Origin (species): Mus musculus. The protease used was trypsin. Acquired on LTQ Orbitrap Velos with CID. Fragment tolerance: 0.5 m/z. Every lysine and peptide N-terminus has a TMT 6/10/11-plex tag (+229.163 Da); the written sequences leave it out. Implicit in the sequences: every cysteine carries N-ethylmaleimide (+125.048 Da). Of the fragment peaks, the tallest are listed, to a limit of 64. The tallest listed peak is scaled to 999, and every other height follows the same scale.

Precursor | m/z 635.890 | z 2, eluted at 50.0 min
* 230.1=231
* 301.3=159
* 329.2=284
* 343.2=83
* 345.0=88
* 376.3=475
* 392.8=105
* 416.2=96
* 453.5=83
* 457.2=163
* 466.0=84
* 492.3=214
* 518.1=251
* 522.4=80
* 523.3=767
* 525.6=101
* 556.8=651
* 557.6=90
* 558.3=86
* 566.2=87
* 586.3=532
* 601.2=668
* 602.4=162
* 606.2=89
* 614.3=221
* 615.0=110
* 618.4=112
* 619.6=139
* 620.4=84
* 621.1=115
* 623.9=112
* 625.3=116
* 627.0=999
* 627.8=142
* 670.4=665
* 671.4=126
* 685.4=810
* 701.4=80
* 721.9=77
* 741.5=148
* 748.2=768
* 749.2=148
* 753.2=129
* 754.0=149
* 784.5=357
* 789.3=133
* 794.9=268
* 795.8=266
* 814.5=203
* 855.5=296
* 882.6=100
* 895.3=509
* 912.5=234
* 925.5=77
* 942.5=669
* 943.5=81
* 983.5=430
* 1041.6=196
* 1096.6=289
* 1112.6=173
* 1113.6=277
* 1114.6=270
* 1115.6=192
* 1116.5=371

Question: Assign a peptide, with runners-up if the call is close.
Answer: VQEVVQALR [firm]

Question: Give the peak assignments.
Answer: 685.4 y(6) | 343.2 y(6)(2+) | 814.5 y(7) | 942.5 y(8) | 329.2 b(1) | 457.2 b(2) | 784.5 b(5) | 912.5 b(6) | 983.5 b(7) | 1096.6 b(8) | 925.5 y(8)-NH3 | 301.3 a(1) | 586.3 y(5) or b(3) | 627.0 parent-H2O(2+) | 943.5 y(8) iso1

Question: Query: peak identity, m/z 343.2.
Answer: Ion y(6)(2+) is the peak at m/z 343.2: the last 6 residues (VVQALR), charge 2+.

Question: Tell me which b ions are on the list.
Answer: b1, b2, b5, b6, b7 and b8.

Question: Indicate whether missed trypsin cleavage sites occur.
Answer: No.

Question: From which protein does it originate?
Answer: Valine--tRNA ligase, mitochondrial (Vars2, Q3U2A8), residues 907 to 915.